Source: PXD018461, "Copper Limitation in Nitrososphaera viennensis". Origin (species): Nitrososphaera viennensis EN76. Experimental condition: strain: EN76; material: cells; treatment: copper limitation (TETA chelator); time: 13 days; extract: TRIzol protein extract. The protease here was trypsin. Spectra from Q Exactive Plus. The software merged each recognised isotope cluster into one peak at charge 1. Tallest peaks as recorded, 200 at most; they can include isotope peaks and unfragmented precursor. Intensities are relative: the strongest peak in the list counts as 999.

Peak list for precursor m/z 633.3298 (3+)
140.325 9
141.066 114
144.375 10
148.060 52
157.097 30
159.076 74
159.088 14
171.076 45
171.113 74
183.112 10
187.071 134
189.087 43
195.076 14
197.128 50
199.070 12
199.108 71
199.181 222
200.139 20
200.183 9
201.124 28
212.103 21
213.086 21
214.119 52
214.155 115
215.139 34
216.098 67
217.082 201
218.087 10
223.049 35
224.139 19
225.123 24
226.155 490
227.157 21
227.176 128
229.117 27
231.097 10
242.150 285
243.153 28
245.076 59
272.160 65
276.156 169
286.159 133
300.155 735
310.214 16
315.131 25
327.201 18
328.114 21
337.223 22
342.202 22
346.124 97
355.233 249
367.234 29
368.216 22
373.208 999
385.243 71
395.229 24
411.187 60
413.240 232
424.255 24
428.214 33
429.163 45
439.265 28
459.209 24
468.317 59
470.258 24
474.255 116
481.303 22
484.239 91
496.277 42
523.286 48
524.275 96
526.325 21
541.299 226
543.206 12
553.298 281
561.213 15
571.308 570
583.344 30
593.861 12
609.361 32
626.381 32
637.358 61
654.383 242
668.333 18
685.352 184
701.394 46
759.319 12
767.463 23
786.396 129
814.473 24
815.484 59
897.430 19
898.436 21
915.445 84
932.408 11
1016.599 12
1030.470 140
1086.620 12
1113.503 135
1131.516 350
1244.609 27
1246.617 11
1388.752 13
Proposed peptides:
  ADLLQLITDETNPTPKE (confidence 99%)
Monoisotopic mass: 1896.9680 Da | Error: -0.2 ppm | Explained intensity: 87% | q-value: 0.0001 | From protein: Putative signal transduction response regulator, receiver domain (NVIE_0132, A0A060HFD6) | Location: 251-267 | Protein's organism: Nitrososphaera viennensis | Precursor neutral mass: 1896.968 Da
Assignments: 148.060 = y1, 276.156 = y2, 373.208 = y3, 474.255 = y4, 571.308 = y5, 286.159 = y5++, 685.352 = y6, 786.396 = y7, 915.445 = y8, 1030.470 = y9, 1131.516 = y10, 1244.609 = y11, 187.071 = b2, 300.155 = b3, 413.240 = b4, 541.299 = b5, 654.383 = b6, 767.463 = b7, 229.117 = y4-NH3++, 553.298 = y5-H2O, 897.430 = y8-H2O, 1113.503 = y10-H2O, 395.229 = b4-H2O, 523.286 = b5-H2O, 524.275 = b5-NH3, 637.358 = b6-NH3, 159.076 = a2, 272.160 = a3, 385.243 = a4, 171.113 = internal-PT-CO, 189.087 = internal-TD-CO, 197.128 = internal-IT-H2O, 199.070 = internal-TD-H2O, 199.108 = internal-PT, 199.181 = internal-LL-CO, 212.103 = internal-NP, 213.086 = internal-ET-H2O, 214.155 = internal-LQ-CO, 215.139 = internal-IT, 216.098 = internal-TN, 217.082 = internal-TD, 226.155 = internal-PK, 227.176 = internal-LL, 231.097 = internal-ET, 242.150 = internal-LQ, 245.076 = internal-DE, 327.201 = internal-TPK, 328.114 = internal-TDE-H2O, 342.202 = internal-DLL, 346.124 = internal-TDE, 355.233 = internal-LLQ, 424.255 = internal-PTPK, 459.209 = internal-ITDE, 468.317 = internal-LLQL, 470.258 = internal-DLLQ, 200.183 = internal-LL-CO isotope, 218.087 = internal-TD isotope, 227.157 = internal-PK isotope, 243.153 = internal-LQ isotope, 898.436 = y8-H2O isotope